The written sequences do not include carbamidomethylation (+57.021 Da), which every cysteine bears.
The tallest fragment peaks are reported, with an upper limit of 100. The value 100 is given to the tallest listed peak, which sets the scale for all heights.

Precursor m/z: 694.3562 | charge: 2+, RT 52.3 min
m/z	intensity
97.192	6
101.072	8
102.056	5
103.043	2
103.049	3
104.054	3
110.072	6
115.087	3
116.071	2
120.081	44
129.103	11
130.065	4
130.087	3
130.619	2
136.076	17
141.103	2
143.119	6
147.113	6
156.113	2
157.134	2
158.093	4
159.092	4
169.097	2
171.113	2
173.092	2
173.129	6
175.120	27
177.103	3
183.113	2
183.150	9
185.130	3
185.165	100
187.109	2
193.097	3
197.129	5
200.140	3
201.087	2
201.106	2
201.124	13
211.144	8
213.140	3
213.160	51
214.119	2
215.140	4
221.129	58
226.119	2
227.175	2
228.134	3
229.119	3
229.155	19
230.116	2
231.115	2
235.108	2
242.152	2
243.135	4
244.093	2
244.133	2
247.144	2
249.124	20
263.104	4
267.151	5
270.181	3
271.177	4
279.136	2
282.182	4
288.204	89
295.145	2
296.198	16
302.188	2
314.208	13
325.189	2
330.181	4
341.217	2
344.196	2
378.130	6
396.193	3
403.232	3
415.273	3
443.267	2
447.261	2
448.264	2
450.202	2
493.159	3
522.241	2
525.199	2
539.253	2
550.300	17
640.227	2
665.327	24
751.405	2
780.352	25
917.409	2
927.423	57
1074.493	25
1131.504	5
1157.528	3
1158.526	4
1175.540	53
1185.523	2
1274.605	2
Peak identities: 175.120: y1+ | 288.204: y2+ | 403.232: y3+ | 550.300: y4+ | 665.327: y5+ | 780.352: y6+ | 927.423: y7+ | 1074.493: y8+ | 1175.540: y9+ | 1274.605: y10+ | 213.160: b2+ | 314.208: b3+ | 158.093: y1-NH3+ | 271.177: y2-NH3+ | 1157.528: y9-H2O+ | 296.198: b3-H2O+ | 443.267: b4-H2O+ | 185.165: a2+ | 173.129: internal VT-CO | 183.113: internal VT-H2O | 201.124: internal VT | 221.129: internal TF-CO | 229.119: internal DI | 231.115: internal TF-H2O | 235.108: internal FD-CO | 249.124: internal TF | 263.104: internal FD | 267.151: internal FF-CO | 295.145: internal FF | 378.130: internal FDD | 396.193: internal TFF | 493.159: internal DDFD | 525.199: internal FFDD | 120.081: immonium F | 1158.526: y9-H2O+ M+1
Proposed peptide: LVTFFDDFDIR
P(correct): 99%
Modified residues: none; Calculated monoisotopic mass: 1386.6820 Da; Intensity explained: 75%; Bond coverage: 10 of 10; Order not shown by the fragments: none

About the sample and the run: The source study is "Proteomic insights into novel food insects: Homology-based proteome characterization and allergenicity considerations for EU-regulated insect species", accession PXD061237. Sample conditions: material: dried whole insect powder. Digestion was done with trypsin. Mass spectrometer used: Q Exactive HF.